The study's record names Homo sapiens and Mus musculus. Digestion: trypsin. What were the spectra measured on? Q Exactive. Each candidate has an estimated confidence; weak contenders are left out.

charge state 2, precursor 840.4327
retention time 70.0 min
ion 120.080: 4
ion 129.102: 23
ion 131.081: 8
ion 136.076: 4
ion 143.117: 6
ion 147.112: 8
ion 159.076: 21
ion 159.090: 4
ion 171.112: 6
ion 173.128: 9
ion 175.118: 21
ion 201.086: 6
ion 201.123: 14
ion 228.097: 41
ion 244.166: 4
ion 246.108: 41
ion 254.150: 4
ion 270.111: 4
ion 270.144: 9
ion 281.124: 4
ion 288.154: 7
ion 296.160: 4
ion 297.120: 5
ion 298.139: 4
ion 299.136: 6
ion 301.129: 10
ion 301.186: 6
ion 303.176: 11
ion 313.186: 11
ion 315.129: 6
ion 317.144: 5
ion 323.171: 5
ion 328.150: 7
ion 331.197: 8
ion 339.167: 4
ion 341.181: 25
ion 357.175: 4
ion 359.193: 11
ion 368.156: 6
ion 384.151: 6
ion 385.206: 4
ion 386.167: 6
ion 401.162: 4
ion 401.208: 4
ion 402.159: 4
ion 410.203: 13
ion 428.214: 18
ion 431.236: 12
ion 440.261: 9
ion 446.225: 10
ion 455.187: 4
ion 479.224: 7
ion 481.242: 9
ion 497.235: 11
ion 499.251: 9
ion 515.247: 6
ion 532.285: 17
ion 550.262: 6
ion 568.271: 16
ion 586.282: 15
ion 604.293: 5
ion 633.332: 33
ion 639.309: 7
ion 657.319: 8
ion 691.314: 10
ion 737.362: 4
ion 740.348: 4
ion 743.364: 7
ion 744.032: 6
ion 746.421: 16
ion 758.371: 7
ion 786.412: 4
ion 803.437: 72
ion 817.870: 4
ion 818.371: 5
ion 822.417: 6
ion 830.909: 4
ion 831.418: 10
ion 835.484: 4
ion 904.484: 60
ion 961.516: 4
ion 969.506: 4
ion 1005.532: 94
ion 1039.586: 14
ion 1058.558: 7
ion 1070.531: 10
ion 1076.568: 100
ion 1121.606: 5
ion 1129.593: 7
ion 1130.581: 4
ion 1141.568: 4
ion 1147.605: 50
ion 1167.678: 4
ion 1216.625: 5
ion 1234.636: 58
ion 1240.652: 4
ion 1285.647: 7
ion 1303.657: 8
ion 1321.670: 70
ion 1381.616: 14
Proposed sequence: SASLSSAATTGLTTQQR
Confidence: 99%
Modified residues: none
Formula: C67H118N22O28
Calculated monoisotopic mass: 1678.8486 Da
Mass error: +1.3 ppm
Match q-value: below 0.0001
From protein: Dual E2 ubiquitin-conjugating enzyme/E3 ubiquitin-protein ligase BIRC6 (BIRC6, Q9NR09)
Position in protein: 3740-3756
Precursor neutral mass: 1678.851 Da
Order taken from the database: S1-A2
Interpreted peaks: 175.118 [y1], 303.176 [y2], 431.236 [y3], 532.285 [y4], 633.332 [y5], 746.421 [y6], 803.437 [y7], 904.484 [y8], 1005.532 [y9], 1076.568 [y10], 1147.605 [y11], 1234.636 [y12], 1321.670 [y13], 159.076 [b2], 246.108 [b3], 359.193 [b4], 446.225 [b5], 604.293 [b7], 786.412 [y7-NH3], 1058.558 [y10-H2O], 1129.593 [y11-H2O], 1216.625 [y12-H2O], 1303.657 [y13-H2O], 228.097 [b3-H2O], 341.181 [b4-H2O], 428.214 [b5-H2O], 515.247 [b6-H2O], 586.282 [b7-H2O], 657.319 [b8-H2O], 758.371 [b9-H2O], 131.081 [a2], 331.197 [a4], 831.418 [p-H2O++], 143.117 [internal GL-CO], 171.112 [internal GL], 173.128 [internal SL-CO], 201.123 [internal SL], 270.144 [internal SLS-H2O], 288.154 [internal SLS], 317.144 [internal SSAA]